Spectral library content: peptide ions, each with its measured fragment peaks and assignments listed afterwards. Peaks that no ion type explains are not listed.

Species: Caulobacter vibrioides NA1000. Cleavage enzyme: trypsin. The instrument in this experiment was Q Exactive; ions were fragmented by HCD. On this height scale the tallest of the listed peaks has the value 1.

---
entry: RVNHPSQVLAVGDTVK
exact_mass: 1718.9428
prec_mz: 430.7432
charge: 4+
mz: [129.102,130.086,143.117,147.112,157.097,171.113,173.055,173.128,183.112,185.092,200.139,201.123,217.081,228.133,228.170,235.118,246.180,254.143,256.092,272.124,274.102,295.139,302.669,309.675,313.149,337.179,343.162,346.185,347.227,370.218,373.170,401.208,410.213,426.239,450.743,451.238,459.747,462.255,479.282,490.249,501.266,507.277,516.289,519.276,551.808,600.334,618.344,671.371,673.352,689.380,802.467,819.419,890.492,918.487]
RelativeIntensity: [0.060,0.042,0.056,0.099,0.016,0.028,0.012,0.024,0.021,0.012,0.013,0.028,0.015,0.013,0.011,0.012,0.085,0.027,0.069,0.020,0.123,0.050,0.013,0.041,0.067,0.160,0.017,0.150,0.144,0.028,0.059,0.794,0.947,0.010,0.043,0.044,1.000,0.062,0.086,0.034,0.037,0.444,0.210,0.642,0.081,0.015,0.319,0.020,0.068,0.445,0.025,0.088,0.013,0.034]
annotation: ["y1-H2O","y1-NH3","AV-CO internal","y1","VG internal","AV internal","GD internal","TV-CO internal","TV-H2O internal","PS internal","QV-CO internal","TV internal","DT internal","QV internal","y2-H2O","HP internal","y2","b4²⁺","GDT-H2O internal","VGD internal","GDT internal","PSQ-H2O internal","b5²⁺","y6²⁺","PSQ internal","b6-H2O²⁺","AVGD internal","b6²⁺","y3","b3","VGDT internal","b7-H2O²⁺","b7²⁺","precursor-H2O⁴⁺","b8-H2O²⁺","b8-NH3²⁺","b8²⁺","y4","a4","b4-NH3","y5-H2O","b4","b9²⁺","y5","b10²⁺","y6-H2O","y6","y7-H2O","b6-H2O","y7","y8","b7","a8","b8"]
Conf.: very strong